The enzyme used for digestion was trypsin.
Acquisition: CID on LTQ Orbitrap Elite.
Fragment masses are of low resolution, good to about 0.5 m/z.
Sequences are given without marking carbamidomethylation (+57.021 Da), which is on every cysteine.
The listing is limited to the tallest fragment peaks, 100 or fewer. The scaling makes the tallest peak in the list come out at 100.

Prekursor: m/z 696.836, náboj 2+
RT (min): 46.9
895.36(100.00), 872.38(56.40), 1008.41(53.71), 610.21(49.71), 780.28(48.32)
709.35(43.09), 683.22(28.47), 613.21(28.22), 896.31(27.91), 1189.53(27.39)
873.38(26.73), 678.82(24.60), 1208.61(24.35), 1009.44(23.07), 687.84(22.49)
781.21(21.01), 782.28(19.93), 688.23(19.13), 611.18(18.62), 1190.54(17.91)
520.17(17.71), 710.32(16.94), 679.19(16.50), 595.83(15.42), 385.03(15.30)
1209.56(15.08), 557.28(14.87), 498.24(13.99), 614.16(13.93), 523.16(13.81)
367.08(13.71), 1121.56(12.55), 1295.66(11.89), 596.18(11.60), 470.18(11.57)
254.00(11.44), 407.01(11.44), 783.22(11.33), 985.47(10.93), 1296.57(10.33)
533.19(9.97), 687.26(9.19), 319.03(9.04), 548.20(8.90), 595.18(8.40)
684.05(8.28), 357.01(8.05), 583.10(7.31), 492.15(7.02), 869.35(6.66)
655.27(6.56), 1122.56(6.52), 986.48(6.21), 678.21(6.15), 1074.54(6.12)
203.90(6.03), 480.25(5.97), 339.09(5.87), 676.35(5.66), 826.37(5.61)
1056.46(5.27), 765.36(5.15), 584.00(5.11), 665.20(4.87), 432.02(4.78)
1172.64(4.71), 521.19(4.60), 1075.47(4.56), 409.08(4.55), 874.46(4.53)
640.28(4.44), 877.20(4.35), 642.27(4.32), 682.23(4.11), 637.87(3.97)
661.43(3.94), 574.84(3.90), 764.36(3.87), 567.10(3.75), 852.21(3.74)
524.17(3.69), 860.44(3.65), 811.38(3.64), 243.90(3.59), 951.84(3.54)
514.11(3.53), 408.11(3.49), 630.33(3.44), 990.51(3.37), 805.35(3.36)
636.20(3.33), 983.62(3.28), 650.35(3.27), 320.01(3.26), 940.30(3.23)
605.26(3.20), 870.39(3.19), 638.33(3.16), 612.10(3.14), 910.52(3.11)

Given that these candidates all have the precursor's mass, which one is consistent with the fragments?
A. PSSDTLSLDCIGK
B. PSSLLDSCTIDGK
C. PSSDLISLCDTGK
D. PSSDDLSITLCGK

Candidate B. b and y ions that find a matching peak: 7 for A, 17 for B, 8 for C and 6 for D.

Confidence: firm, 99%
Peak assignments:
- 319.03: y3
- 533.19: y5
- 780.28: y7
- 895.36: y8
- 1008.41: y9
- 1121.56: y10
- 1208.61: y11
- 1295.66: y12
- 385.03: b4
- 498.24: b5
- 613.21: b6
- 860.44: b8
- 1074.54: b10
- 1189.53: b11
- 676.35: y6-NH3
- 254.00: b3-H2O
- 367.08: b4-H2O
- 480.25: b5-H2O
- 595.18: b6-H2O
- 682.23: b7-H2O
- 1056.46: b10-H2O
- 470.18: a5
- 687.84: precursor-H2O²⁺
- 614.16: b6 M+1
- 781.21: y7 M+1
- 896.31: y8 M+1
- 1009.44: y9 M+1
- 1075.47: b10 M+1
- 1122.56: y10 M+1
- 1209.56: y11 M+1
- 1296.57: y12 M+1